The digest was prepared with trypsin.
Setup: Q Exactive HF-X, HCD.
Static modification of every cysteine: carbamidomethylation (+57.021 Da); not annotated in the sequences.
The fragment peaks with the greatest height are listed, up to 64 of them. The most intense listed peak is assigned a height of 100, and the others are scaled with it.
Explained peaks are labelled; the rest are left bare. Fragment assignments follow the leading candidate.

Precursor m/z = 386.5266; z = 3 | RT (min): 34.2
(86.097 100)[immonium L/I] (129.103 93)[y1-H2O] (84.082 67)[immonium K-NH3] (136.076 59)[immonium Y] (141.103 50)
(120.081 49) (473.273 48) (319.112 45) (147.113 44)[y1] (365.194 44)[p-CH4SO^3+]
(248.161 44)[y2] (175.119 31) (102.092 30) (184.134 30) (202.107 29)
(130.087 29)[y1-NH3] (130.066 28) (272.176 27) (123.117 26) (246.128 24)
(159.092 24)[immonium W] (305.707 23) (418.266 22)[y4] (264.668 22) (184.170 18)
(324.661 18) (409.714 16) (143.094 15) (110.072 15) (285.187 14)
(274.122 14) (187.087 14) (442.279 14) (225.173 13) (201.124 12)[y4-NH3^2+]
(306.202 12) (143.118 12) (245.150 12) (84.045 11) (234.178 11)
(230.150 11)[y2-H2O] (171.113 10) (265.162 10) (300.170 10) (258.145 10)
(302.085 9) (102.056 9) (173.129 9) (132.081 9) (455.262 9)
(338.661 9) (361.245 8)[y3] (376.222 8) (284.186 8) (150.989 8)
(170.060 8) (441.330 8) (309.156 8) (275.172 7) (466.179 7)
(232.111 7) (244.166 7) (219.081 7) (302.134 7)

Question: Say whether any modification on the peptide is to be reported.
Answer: Yes, this peptide carries oxidation on M1.

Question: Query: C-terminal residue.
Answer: K, that is, lysine.

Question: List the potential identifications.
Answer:
  M(+15.99)YKDWGITK [99%]

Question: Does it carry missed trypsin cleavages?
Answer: Missed after K3; count 1.

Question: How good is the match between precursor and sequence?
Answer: Calc. m/z 386.5268, error -0.6 ppm.